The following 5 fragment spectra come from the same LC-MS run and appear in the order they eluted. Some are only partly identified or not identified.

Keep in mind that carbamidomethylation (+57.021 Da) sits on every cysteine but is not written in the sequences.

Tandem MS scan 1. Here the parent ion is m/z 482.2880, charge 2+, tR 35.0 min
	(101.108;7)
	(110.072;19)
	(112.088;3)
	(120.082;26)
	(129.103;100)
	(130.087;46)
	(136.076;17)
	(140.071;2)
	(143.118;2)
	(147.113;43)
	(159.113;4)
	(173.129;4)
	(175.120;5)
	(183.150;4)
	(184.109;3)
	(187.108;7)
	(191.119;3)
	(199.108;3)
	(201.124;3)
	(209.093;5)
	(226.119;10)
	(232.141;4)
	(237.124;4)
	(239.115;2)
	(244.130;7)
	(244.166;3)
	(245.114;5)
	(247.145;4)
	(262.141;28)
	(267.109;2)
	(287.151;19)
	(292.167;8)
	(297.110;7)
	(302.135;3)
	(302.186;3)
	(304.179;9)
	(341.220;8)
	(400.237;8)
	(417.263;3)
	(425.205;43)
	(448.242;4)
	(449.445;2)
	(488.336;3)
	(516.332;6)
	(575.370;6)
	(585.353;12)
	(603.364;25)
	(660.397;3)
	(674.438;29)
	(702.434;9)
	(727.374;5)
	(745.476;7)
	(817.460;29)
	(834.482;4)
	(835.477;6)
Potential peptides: {"FRIVSVDK": "confident"}
Mods: none; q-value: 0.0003; Species: Equus caballus; Order not fixed by the main ion series: F1-R2
Fragment annotation: immonium K = 101.108 | immonium R-NH3 = 112.088 | immonium F = 120.082 | y1-H2O = 129.103 | y1-NH3 = 130.087 | y1 = 147.113 | internal VS-CO = 159.113 | internal VS = 187.108 | y2-H2O = 244.130 | y2-NH3 = 245.114 | y2 = 262.141 | b2-NH3 = 287.151 | internal SVD = 302.135 | b5²⁺ = 302.186 | b2 = 304.179 | b3-NH3 = 400.237 | b3 = 417.263 | y4 = 448.242 | a4 = 488.336 | b4 = 516.332 | a5 = 575.370 | b5-H2O = 585.353 | b5 = 603.364 | y6 = 660.397 | a6 = 674.438 | b6 = 702.434 | b7 = 817.460

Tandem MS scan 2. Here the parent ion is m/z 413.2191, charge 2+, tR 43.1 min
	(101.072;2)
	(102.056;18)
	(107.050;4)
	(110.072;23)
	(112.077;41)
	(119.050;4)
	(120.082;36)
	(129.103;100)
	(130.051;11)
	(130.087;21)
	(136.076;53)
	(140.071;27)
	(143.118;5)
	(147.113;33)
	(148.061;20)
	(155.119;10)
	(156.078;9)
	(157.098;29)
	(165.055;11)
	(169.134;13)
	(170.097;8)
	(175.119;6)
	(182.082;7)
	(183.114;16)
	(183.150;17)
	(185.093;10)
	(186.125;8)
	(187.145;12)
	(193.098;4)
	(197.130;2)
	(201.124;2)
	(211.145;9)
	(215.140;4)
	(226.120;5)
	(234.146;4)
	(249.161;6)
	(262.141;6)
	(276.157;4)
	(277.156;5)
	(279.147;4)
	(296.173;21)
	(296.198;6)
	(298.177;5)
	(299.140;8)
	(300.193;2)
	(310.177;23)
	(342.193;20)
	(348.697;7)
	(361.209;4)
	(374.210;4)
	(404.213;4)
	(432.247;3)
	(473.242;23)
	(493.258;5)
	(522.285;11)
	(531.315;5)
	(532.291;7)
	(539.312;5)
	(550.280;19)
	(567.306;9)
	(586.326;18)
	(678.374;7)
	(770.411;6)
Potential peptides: unknown

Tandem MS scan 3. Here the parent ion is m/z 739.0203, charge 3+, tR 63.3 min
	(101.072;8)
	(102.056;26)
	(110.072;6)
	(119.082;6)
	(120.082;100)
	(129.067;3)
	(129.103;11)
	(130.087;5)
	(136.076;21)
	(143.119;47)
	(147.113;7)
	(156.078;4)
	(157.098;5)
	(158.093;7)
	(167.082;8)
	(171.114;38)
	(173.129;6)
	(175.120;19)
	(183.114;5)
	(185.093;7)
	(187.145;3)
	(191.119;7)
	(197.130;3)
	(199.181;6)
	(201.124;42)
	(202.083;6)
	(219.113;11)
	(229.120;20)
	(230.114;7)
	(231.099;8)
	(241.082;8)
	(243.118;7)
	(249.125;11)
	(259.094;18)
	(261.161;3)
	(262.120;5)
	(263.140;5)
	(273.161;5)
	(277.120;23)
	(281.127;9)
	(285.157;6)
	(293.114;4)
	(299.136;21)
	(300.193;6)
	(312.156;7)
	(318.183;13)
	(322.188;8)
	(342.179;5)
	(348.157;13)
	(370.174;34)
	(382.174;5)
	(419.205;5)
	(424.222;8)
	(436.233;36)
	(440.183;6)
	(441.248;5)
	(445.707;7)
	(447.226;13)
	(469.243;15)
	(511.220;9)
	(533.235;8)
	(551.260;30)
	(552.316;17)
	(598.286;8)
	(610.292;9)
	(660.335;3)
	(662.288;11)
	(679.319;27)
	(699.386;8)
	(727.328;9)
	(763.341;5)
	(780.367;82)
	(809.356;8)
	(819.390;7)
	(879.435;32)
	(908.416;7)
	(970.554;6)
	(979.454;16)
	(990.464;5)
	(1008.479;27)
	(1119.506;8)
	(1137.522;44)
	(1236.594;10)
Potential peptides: {"VAFEYPSNAVEEVTQDNFR": "confident"}
Mods: none; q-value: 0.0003; Species: Equus caballus; Order not fixed by the main ion series: V1-A2, P6-N8
Fragment annotation: immonium Q = 101.072 | immonium E = 102.056 | immonium F = 120.082 | immonium Y = 136.076 | a2 = 143.119 | internal PS-CO = 157.098 | y1-NH3 = 158.093 | internal PS-H2O = 167.082 | b2 = 171.114 | internal VT-CO = 173.129 | y1 = 175.120 | internal VT-H2O = 183.114 | internal PS = 185.093 | internal AF-CO = 191.119 | internal VT = 201.124 | internal SN = 202.083 | internal AF = 219.113 | internal VE = 229.120 | internal TQ = 230.114 | internal EE-CO = 231.099 | internal EE-H2O = 241.082 | internal FE-CO = 249.125 | internal EE = 259.094 | internal NF = 262.120 | internal FE = 277.120 | internal PSN-H2O = 281.127 | internal NAV = 285.157 | internal EY = 293.114 | internal PSN = 299.136 | b3 = 318.183 | y2 = 322.188 | internal AFE = 348.157 | internal PSNA = 370.174 | y6-NH3²⁺ = 382.174 | y3-NH3 = 419.205 | y3 = 436.233 | internal FEY = 440.183 | b4 = 447.226 | internal PSNAV = 469.243 | internal AFEY = 511.220 | y4 = 551.260 | internal PSNAVE = 598.286 | b5 = 610.292 | y5-NH3 = 662.288 | y5 = 679.319 | y6-NH3 = 763.341 | y6 = 780.367 | y7 = 879.435 | b8 = 908.416 | b9 = 979.454 | y8-H2O = 990.464 | y8 = 1008.479 | y9-H2O = 1119.506 | y9 = 1137.522 | y10 = 1236.594

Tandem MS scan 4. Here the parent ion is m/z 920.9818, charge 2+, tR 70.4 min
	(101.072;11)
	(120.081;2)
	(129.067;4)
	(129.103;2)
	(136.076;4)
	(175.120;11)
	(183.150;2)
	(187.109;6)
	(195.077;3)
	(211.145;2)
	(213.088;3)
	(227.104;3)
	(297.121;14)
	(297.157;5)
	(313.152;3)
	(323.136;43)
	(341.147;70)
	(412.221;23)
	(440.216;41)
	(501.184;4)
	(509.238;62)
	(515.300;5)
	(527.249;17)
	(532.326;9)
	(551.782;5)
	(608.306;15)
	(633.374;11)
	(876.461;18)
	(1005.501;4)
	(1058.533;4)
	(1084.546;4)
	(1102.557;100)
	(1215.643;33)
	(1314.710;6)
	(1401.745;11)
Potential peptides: {"(-17.03)-QTQVSVLPEGGETPLFR": "confident"}
Mods: cyclisation to pyroglutamate on the N-terminus; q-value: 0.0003; Species: Equus caballus; Order not fixed by the main ion series: Q1-T2, G10-E12, P14-F16
Fragment annotation: immonium Q = 101.072 | immonium F = 120.081 | y1 = 175.120 | internal LP-CO = 183.150 | internal VS = 187.109 | b2-H2O = 195.077 | internal LP = 211.145 | b2 = 213.088 | internal PE = 227.104 | a3 = 313.152 | b3-H2O = 323.136 | b3 = 341.147 | a4 = 412.221 | b4 = 440.216 | b5-H2O = 509.238 | y4-NH3 = 515.300 | b5 = 527.249 | y4 = 532.326 | y10²⁺ = 551.782 | b6-H2O = 608.306 | y5 = 633.374 | y8 = 876.461 | y9 = 1005.501 | y10-H2O = 1084.546 | y10 = 1102.557 | y11 = 1215.643 | y12 = 1314.710 | y13 = 1401.745

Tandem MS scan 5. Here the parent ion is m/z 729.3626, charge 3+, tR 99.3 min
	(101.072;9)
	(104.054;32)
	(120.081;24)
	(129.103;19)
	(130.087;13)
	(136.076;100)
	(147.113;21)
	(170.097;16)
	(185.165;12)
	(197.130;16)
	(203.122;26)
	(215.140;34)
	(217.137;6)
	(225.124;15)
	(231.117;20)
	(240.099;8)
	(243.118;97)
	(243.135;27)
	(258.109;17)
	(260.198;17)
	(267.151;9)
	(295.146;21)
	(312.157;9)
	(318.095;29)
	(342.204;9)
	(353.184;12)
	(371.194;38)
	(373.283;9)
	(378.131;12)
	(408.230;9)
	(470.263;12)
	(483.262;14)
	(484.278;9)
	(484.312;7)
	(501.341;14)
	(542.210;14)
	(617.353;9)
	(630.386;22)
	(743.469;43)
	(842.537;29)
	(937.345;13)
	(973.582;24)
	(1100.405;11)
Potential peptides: {"ELSDDFDDYIMVIEQIIK": "confident"}
Mods: none; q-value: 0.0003; Species: Equus caballus; Order not fixed by the main ion series: E1-L2, S3-D8
Fragment annotation: immonium Q = 101.072 | immonium M = 104.054 | immonium F = 120.081 | y1-H2O = 129.103 | y1-NH3 = 130.087 | immonium Y = 136.076 | y1 = 147.113 | internal MV-CO = 203.122 | a2 = 215.140 | b2-H2O = 225.124 | internal MV = 231.117 | internal EQ-H2O = 240.099 | b2 = 243.135 | internal EQ = 258.109 | y2 = 260.198 | b3-H2O = 312.157 | internal SDD = 318.095 | internal VIE = 342.204 | internal IEQ-H2O = 353.184 | internal IEQ = 371.194 | y3 = 373.283 | internal DDF = 378.131 | internal VIEQ = 470.263 | internal IEQI = 484.278 | y4-NH3 = 484.312 | y4 = 501.341 | b5-H2O = 542.210 | y5 = 630.386 | y6 = 743.469 | y7 = 842.537 | b8 = 937.345 | y8 = 973.582 | b9 = 1100.405

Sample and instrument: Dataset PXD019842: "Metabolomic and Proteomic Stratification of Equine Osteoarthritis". Organism(s): Equus caballus. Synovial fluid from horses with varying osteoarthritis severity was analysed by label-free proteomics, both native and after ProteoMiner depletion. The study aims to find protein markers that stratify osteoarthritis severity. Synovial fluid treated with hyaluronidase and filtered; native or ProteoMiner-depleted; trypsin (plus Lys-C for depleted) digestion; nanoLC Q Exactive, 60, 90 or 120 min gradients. Sample details: material: synovial fluid; extract: ProteoMiner depleted. Cleaved with trypsin. Data were collected on Q Exactive.